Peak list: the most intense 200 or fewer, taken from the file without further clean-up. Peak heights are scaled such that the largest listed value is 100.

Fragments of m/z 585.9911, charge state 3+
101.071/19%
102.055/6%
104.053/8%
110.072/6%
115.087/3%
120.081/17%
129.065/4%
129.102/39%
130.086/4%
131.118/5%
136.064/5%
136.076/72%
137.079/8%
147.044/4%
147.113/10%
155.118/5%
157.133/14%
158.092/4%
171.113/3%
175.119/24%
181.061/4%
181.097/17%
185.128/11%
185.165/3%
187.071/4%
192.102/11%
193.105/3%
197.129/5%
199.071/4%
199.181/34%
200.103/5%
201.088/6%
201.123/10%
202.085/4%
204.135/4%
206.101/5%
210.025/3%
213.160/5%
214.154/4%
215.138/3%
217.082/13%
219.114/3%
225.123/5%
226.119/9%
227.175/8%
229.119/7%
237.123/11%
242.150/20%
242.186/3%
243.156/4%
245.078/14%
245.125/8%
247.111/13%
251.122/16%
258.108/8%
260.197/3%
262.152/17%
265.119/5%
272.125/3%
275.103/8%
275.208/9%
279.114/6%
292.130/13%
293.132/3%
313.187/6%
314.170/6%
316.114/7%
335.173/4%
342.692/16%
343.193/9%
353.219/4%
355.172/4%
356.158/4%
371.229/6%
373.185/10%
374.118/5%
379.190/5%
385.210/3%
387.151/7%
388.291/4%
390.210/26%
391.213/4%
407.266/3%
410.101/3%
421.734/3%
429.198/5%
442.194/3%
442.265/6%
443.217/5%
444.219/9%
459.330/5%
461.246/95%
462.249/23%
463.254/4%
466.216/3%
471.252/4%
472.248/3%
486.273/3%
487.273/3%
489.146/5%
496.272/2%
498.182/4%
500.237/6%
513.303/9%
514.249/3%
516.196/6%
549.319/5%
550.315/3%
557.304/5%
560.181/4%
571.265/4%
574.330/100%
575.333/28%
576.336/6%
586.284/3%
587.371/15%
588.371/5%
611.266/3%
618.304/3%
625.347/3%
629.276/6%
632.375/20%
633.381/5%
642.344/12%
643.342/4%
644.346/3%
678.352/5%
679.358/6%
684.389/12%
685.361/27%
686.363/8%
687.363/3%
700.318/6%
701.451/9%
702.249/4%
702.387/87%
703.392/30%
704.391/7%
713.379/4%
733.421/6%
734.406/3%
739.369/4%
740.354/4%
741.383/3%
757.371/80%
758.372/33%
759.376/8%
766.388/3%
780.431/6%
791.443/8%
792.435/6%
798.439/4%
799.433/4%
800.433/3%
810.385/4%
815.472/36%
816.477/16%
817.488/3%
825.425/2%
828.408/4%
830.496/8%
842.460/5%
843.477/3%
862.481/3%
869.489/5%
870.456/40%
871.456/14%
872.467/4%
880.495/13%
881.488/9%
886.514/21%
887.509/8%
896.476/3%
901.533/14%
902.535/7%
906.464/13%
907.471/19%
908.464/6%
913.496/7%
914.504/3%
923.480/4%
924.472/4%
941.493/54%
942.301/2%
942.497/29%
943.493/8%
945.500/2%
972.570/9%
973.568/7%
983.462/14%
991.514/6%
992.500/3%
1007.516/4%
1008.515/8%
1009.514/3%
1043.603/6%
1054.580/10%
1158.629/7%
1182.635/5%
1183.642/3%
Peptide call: KIEAAEDIALQLAQSR (secure, 99%)
Formula: C75H130N22O26 | Precursor mass error: -0.7 ppm | Explained intensity: 58% | Bond coverage: 14 of 15 | Protein match: Prohibitin (DPMN_007351, A0A9D4RVY5) | Order not shown by the fragments: K1-I2
Identified fragments:
- y1, 175.119
- y2, 262.152
- y3, 390.210
- y4, 461.246
- y5, 574.330
- y6, 702.387
- y7, 815.472
- y8, 886.514
- b2, 242.186
- b3, 371.229
- b4, 442.265
- b5, 513.303
- b6, 642.344
- b7, 757.371
- b7^2, 379.190
- b8, 870.456
- b9, 941.493
- b9^2, 471.252
- b10, 1054.580
- b11, 1182.635
- y1-NH3, 158.092
- y2-NH3, 245.125
- y3-NH3, 373.185
- y4-NH3, 444.219
- y5-NH3, 557.304
- y6-NH3, 685.361
- y6-H2O^2, 342.692
- y7-NH3, 798.439
- y8-NH3, 869.489
- b3-H2O, 353.219
- b5-NH3, 496.272
- b7-H2O, 739.369
- b9-H2O, 923.480
- b9-NH3, 924.472
- a8, 842.460
- a9, 913.496
- internal IA-CO, 157.133
- internal IA, 185.128
- internal AQ, 200.103
- internal EA, 201.088
- internal DI-CO, 201.123
- internal LQ-CO, 214.154
- internal ED-CO, 217.082
- internal DI, 229.119
- internal LQ, 242.150
- internal ED, 245.078
- internal EAA, 272.125
- internal ALQ, 313.187
- internal IEA, 314.170
- internal AED, 316.114
- internal IEAA, 385.210
- internal AAED, 387.151
- internal AEDI, 429.198
- immonium Q, 101.071
- immonium E, 102.055
- y6-H2O^2+i, 343.193
- y3+i, 391.213
- y4+i, 462.249
- y4+2i, 463.254
- y5+i, 575.333
- y5+2i, 576.336
- b6+i, 643.342
- b6+2i, 644.346
- y6-NH3+i, 686.363
- y6-NH3+2i, 687.363
- y6+i, 703.392
- y6+2i, 704.391
- b7+i, 758.372
- b7+2i, 759.376
- y7+i, 816.477
- b8+i, 871.456
- b8+2i, 872.467
- a9+i, 914.504
- b9+i, 942.497
- b9+2i, 943.493
- b11+i, 1183.642

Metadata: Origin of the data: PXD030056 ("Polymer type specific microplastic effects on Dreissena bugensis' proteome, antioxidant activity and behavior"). The sample analysed here came from Dreissena rostriformis bugensis. Sample conditions: material: digestive gland. Protein cleavage by trypsin. The mass spectrometer used for acquisition was Q Exactive HF-X.